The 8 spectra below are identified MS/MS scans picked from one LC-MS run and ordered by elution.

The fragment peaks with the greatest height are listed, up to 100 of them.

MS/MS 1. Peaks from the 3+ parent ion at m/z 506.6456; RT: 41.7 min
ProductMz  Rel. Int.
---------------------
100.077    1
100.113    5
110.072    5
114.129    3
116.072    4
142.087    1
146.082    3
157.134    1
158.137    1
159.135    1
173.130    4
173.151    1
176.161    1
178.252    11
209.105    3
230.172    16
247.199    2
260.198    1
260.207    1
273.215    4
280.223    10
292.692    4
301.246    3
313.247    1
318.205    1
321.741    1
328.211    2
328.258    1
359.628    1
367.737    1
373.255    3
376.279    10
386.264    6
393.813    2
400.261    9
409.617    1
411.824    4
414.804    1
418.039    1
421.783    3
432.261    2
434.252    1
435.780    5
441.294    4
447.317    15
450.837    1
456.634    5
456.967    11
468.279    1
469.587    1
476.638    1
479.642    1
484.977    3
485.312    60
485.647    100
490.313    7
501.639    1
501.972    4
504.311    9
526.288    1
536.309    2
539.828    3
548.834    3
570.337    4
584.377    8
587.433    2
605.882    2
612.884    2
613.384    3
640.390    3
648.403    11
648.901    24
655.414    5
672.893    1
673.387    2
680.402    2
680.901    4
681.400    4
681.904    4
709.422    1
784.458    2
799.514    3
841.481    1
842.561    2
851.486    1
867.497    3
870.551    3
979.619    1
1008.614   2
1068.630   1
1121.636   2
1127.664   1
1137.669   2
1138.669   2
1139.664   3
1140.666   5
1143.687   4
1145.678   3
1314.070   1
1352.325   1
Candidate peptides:
* (+229.16)-K(+229.16)M(+15.99)EAHAK(+229.16) (confidence 90%)
Elemental formula: C58[13C]12H119N14[15N]3O17S | Calculated monoisotopic mass: 1516.9004 Da | Bond coverage: 6 of 6 | Neutral mass: 1516.915 Da
Peak identities:
y1	376.279
y2	447.317
y3	584.377
y3 2+	292.692
y4	655.414
y4 2+	328.211
y5	784.458
b1	587.433
b2 2+	367.737
b3 2+	432.261
b5 2+	536.309
y6-CH4SO	867.497
b3-CH4SO	799.514
b4-CH4SO	870.551
p-CH4SO 3+	485.312
H immonium	110.072
whole tag	230.172
p-CH4SO 3+ isotope	485.647

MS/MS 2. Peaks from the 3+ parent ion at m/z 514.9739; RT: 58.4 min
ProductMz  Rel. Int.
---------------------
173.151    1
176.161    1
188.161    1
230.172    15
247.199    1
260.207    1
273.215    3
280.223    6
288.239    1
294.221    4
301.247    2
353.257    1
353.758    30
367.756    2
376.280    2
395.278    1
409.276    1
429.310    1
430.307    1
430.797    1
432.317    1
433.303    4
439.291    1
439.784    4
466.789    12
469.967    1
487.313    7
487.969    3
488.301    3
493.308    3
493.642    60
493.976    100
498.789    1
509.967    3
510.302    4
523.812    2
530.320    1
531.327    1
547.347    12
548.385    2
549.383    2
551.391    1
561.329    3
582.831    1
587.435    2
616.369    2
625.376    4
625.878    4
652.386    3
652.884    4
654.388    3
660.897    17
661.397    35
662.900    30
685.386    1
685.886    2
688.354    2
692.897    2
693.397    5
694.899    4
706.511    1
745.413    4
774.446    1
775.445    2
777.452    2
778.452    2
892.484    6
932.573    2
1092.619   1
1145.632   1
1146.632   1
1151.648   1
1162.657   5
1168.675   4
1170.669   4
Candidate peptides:
* (+229.16)-K(+229.16)FM(+15.99)DNGK(+229.16) (confidence 90%)
Elemental formula: C60[13C]12H118N13[15N]3O18S | Calculated monoisotopic mass: 1541.8844 Da | Bond coverage: 5 of 6 | Neutral mass: 1541.900 Da
Peak identities:
y1	376.280
y2	433.303
y3	547.347
b1	587.435
b1 2+	294.221
b2 2+	367.756
b4 2+	498.789
y3-NH3	530.320
y5-CH4SO	745.413
y6-CH4SO	892.484
b4-CH4SO	932.573
a2	706.511
p-CH4SO 3+	493.642
whole tag	230.172
p-CH4SO 3+ isotope	493.976

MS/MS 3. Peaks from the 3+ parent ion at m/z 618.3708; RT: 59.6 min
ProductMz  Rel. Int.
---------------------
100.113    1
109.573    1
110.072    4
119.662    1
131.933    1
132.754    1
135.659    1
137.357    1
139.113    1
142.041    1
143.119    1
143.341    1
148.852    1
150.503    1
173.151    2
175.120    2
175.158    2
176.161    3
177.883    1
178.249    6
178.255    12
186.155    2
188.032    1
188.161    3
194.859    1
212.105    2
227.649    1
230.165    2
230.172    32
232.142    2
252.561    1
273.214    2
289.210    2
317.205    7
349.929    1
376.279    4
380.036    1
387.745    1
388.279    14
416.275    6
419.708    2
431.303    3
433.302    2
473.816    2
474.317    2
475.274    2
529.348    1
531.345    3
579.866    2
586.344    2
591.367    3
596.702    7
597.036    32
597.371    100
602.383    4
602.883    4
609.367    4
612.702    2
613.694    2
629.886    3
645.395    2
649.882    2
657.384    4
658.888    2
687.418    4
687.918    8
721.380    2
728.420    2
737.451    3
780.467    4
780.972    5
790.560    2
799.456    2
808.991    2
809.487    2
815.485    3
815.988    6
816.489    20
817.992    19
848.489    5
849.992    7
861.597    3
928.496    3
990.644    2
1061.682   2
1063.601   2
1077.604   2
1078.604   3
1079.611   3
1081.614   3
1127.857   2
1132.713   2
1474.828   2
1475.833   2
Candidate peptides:
* (+229.16)-SVM(+15.99)SAAAEAGK(+229.16)K(+229.16) (confidence 90%)
Elemental formula: C71[13C]12H144N17[15N]3O24S | Calculated monoisotopic mass: 1852.0697 Da | Bond coverage: 9 of 11 | Neutral mass: 1852.091 Da
Peak identities:
y1	376.279
y3	790.560
y4	861.597
y4 2+	431.303
y5	990.644
y6	1061.682
y6 2+	531.345
y7	1132.713
y8 2+	602.383
b1	317.205
b2	416.275
b5	721.380
b4-CH4SO	586.344
b5-CH4SO	657.384
b6-CH4SO	728.420
b7-CH4SO	799.456
b8-CH4SO	928.496
a1	289.210
a2	388.279
p-CH4SO 3+	597.036
whole tag	230.172
y8 2+ isotope	602.883

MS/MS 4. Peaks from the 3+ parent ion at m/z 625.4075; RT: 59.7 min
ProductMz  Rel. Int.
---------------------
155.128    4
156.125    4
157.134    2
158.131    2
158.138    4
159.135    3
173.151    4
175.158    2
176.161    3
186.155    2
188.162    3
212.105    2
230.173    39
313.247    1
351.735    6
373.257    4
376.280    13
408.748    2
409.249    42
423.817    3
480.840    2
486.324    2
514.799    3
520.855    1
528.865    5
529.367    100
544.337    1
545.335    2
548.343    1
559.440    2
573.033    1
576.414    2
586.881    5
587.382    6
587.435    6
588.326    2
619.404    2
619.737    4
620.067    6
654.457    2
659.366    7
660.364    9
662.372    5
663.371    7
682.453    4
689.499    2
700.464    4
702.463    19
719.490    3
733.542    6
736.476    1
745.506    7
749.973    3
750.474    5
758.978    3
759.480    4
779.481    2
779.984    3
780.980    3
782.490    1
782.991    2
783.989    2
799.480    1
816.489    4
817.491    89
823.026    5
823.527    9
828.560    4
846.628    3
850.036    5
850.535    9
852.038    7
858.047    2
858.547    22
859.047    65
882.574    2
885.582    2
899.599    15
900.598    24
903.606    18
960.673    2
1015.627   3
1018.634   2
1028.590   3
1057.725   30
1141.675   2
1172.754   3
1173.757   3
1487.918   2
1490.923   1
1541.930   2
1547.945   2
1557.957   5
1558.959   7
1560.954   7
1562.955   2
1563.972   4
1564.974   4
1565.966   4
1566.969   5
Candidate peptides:
* (+229.16)-K(+229.16)DDPNLK(+229.16)K(+229.16) (confidence 99%)
Elemental formula: C73[13C]16H152N16[15N]4O22 | Calculated monoisotopic mass: 1873.1808 Da | Bond coverage: 7 of 7 | Neutral mass: 1873.201 Da
Peak identities:
y1	376.280
y2	733.542
y3	846.628
y3 2+	423.817
y4	960.673
y4 2+	480.840
y5	1057.725
y5 2+	529.367
y6	1172.754
y6 2+	586.881
b1	587.435
b2	702.463
b2 2+	351.735
b3	817.491
b3 2+	409.249
b5	1028.590
b5 2+	514.799
b6	1141.675
b7 2+	749.973
y5-NH3 2+	520.855
b3-H2O	799.480
a1	559.440
p-H2O 3+	619.404
p-NH3 3+	619.737
int. PN	212.105
int. PNLK(+229.16)	682.453
whole tag	230.173
y6 2+ isotope	587.382
p-NH3 3+ isotope	620.067
b7 2+ isotope	750.474
y6 isotope	1173.757

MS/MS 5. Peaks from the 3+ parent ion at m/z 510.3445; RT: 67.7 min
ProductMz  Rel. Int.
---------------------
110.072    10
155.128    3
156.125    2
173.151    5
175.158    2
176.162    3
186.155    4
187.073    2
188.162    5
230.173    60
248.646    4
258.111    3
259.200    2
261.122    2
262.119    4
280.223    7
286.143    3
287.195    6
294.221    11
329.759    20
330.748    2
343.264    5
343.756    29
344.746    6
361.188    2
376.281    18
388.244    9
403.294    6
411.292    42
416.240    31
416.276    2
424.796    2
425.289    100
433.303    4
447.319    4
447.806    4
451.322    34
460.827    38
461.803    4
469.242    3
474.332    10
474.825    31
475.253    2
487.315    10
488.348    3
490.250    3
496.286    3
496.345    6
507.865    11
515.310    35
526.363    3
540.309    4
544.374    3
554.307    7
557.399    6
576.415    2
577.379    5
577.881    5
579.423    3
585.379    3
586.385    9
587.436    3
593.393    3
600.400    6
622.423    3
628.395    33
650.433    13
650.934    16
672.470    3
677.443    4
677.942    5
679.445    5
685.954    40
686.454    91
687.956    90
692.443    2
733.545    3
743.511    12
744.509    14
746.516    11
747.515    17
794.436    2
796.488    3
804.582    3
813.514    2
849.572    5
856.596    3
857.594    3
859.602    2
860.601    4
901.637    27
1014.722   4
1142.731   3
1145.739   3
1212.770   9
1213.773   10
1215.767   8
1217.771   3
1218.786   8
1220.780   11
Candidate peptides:
* (+229.16)-GEVLPAK(+229.16)K(+229.16) (confidence 99%)
Elemental formula: C62[13C]12H128N13[15N]3O17 | Calculated monoisotopic mass: 1527.9957 Da | Bond coverage: 7 of 7 | Neutral mass: 1528.012 Da
Peak identities:
y1	376.281
y2	733.545
y3	804.582
y4	901.637
y4 2+	451.322
y5	1014.722
y5 2+	507.865
y6 2+	557.399
b1	287.195
b2	416.240
b3	515.310
b4	628.395
b6	796.488
b7 2+	577.379
a1	259.200
a2	388.244
a3	487.315
a4	600.400
int. PAK(+229.16)	526.363
whole tag	230.173
b7 2+ isotope	577.881

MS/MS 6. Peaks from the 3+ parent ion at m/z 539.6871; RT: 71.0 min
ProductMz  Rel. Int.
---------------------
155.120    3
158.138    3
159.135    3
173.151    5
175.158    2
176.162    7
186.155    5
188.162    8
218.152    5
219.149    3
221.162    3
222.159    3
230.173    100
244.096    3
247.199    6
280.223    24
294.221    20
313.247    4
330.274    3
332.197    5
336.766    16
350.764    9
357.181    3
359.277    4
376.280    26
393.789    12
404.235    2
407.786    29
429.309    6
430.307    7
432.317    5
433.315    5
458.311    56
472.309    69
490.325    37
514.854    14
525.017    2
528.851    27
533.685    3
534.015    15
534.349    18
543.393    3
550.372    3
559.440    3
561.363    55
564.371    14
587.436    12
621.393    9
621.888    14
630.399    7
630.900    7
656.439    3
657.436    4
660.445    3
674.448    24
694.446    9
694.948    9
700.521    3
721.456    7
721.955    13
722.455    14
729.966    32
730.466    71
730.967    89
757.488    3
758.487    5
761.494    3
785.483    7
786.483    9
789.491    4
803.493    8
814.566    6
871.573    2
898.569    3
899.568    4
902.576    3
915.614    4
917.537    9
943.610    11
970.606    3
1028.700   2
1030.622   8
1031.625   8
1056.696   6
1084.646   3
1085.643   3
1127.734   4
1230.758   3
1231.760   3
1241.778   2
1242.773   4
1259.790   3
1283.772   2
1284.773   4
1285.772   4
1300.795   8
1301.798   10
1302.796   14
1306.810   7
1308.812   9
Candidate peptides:
* (+229.16)-K(+229.16)LNELANK(+229.16) (confidence 99%)
Elemental formula: C64[13C]12H132N15[15N]3O19 | Calculated monoisotopic mass: 1616.0230 Da | Bond coverage: 7 of 7 | Neutral mass: 1616.039 Da
Peak identities:
y1	376.280
y2	490.325
y3	561.363
y4	674.448
y5	803.493
y6	917.537
y7	1030.622
b1	587.436
b1 2+	294.221
b2	700.521
b2 2+	350.764
b3	814.566
b3 2+	407.786
b4	943.610
b4 2+	472.309
b5	1056.696
b5 2+	528.851
b6	1127.734
b6 2+	564.371
b7	1241.778
b7 2+	621.393
y4-H2O	656.439
y5-H2O	785.483
a1	559.440
a4	915.614
a5	1028.700
p-H2O 3+	533.685
p-NH3 3+	534.015
int. LNE	357.181
whole tag	230.173
p-NH3 3+ isotope	534.349
y7 isotope	1031.625

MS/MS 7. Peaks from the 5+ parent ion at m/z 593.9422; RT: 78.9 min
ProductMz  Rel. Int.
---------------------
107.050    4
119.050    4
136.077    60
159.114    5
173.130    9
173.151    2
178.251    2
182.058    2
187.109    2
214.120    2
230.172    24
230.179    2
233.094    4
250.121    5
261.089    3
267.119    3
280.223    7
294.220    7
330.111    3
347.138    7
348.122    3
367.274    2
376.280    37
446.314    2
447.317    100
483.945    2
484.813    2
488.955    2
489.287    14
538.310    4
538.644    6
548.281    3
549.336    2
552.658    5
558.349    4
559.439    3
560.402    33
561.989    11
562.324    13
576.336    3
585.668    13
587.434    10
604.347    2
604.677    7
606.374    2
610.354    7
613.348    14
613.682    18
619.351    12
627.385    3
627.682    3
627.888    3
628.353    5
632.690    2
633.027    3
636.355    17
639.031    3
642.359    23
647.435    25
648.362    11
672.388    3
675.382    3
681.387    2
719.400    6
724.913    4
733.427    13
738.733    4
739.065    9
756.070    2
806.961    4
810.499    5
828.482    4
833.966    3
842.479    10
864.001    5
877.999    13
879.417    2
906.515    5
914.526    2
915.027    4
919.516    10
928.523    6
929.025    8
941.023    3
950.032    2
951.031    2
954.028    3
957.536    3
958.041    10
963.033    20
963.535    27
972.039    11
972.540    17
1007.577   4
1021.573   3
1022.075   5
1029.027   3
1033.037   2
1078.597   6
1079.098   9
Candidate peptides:
* (+229.16)-K(+229.16)PFHERPDFAATSVNYSIAK(+229.16) (confidence 99%)
Elemental formula: C128[13C]12H216N31[15N]3O36 | Calculated monoisotopic mass: 2964.6430 Da | Bond coverage: 16 of 19 | Neutral mass: 2964.675 Da
Peak identities:
y1	376.280
y2	447.317
y3	560.402
y4	647.435
y5	810.499
b1	587.434
b1 2+	294.220
b4 2+	484.813
b5 2+	549.336
b6 2+	627.385
b8 2+	733.427
b8 3+	489.287
b9 2+	806.961
b9 3+	538.310
b10 2+	842.479
b10 3+	561.989
b11 2+	877.999
b11 3+	585.668
b12 2+	928.523
b12 3+	619.351
b13 2+	972.039
b13 3+	648.362
b14 2+	1021.573
b14 3+	681.387
b15 2+	1078.597
b15 3+	719.400
b8-NH3 2+	724.913
b10-NH3 2+	833.966
b12-H2O 2+	919.516
b13-H2O 2+	963.033
b13-NH3 2+	963.535
a1	559.439
int. SV-CO	159.114
int. SV	187.109
int. VN	214.120
Y immonium	136.077
whole tag	230.172
b9 3+ isotope	538.644
b10 3+ isotope	562.324
b6 2+ isotope	627.888
b12 2+ isotope	929.025
b13 2+ isotope	972.540
b14 2+ isotope	1022.075
b15 2+ isotope	1079.098

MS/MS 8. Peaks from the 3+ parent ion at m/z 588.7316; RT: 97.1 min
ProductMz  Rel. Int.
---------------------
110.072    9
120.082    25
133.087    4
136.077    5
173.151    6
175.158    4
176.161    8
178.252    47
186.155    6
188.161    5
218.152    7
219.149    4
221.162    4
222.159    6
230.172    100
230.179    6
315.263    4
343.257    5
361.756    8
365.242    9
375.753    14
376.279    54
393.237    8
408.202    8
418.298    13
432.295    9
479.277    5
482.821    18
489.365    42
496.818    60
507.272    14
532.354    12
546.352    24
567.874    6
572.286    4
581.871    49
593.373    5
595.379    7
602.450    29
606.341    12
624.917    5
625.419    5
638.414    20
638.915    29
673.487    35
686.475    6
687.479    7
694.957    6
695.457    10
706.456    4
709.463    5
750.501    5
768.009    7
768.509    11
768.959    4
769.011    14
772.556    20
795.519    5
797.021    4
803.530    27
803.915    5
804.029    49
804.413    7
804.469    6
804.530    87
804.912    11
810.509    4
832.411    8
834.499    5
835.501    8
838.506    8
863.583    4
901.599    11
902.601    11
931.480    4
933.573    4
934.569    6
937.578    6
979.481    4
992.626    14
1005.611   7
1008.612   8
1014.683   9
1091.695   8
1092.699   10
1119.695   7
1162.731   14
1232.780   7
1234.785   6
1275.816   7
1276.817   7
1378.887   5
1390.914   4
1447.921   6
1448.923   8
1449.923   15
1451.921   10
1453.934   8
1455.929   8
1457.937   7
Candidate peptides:
* (+229.16)-YK(+229.16)IEVALLK(+229.16) (confidence 99%)
Elemental formula: C76[13C]12H149N14[15N]3O19 | Calculated monoisotopic mass: 1763.1529 Da | Bond coverage: 8 of 8 | Neutral mass: 1763.173 Da
Peak identities:
y1	376.279
y2	489.365
y3	602.450
y4	673.487
y5	772.556
y6	901.599
y7	1014.683
y8 2+	686.475
b1	393.237
b2	750.501
b2 2+	375.753
b3	863.583
b3 2+	432.295
b4	992.626
b4 2+	496.818
b5	1091.695
b5 2+	546.352
b6	1162.731
b6 2+	581.871
b7	1275.816
b7 2+	638.414
b8 2+	694.957
a1	365.242
Y immonium	136.077
whole tag	230.172
b7 2+ isotope	638.915
y6 isotope	902.601
b5 isotope	1092.699
b7 isotope	1276.817

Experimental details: The sample comes from Desulfitobacterium hafniense DCB-2. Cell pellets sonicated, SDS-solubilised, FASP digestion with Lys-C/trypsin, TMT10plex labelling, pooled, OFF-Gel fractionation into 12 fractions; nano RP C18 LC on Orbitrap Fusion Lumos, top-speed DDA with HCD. Experimental condition: strain: DCB-2; material: cells; extract: OFF-Gel peptide fraction; fraction: 11. Digestion: trypsin. Fragment spectra were generated by HCD and measured on Orbitrap Fusion Lumos.